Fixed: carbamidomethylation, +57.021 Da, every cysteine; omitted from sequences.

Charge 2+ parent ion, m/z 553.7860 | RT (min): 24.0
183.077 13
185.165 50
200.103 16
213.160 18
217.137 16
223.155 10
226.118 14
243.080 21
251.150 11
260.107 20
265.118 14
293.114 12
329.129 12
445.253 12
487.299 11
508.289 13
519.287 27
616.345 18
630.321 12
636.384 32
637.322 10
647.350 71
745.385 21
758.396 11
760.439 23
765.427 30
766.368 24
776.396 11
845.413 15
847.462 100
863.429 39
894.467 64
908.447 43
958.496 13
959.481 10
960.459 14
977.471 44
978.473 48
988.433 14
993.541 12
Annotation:
| m/z | ion |
|---|---|
| 519.287 | y5 |
| 647.350 | y6 +Q |
| 760.439 | y7 +I |
| 847.462 | y8 +S |
| 260.107 | b2 +MQ |
| 630.321 | y6-NH3 |
| 958.496 | y9-NH3 |
| 243.080 | b2-NH3 |
| 329.129 | b3-H2O |
Interpretation: MQSIQSSVAR
Certainty: 90%
Formula: C44H79N15O16S; Calculated monoisotopic mass: 1105.5550 Da; Bond coverage: 4 of 9; Protein match: Uncharacterized protein (LMXM_27_1790, E9AZ79); Protein positions: 97-106; Precursor neutral mass: 1105.557 Da; Order not fixed by the main ion series: M1-Q2, S6-R10
Probable co-eluting peptide: LVEEGIYRK/2 at m/z 553.81, with b2 213.160, y5 636.384, y6 765.427, y7 894.467, y8 993.541

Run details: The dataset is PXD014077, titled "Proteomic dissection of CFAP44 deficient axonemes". The sample originates from Leishmania mexicana MHOM/GT/2001/U1103. Sample conditions: strain: MHOM/GT/2001/U1103 Cas9 T7; material: flagellar skeletons (axonemes) of promastigotes; genotype: parental (Cas9 T7); extract: detergent- and salt-insoluble flagellar skeleton fraction. Proteins were digested with trypsin. Fragment spectra were generated by HCD and measured on Q Exactive.